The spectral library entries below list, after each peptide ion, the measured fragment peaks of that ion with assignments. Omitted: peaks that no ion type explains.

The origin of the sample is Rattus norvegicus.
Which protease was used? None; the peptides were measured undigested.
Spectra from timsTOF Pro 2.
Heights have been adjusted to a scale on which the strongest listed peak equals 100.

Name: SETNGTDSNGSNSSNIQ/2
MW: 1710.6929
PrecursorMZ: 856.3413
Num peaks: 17
374.197 37 y3
548.253 20 y5
590.234 23 b6
705.264 22 b7
806.347 42 y8
888.318 28 b9-H2O
906.335 26 b9
920.393 22 y9
963.359 35 b10
1050.397 28 b11
1147.425 15 b12-NH3
1234.438 26 b13-NH3
1251.453 21 b13
1435.501 29 b15-NH3
1452.519 18 b15
1548.601 36 b16-NH3
1565.611 100 b16
ID confidence: 99%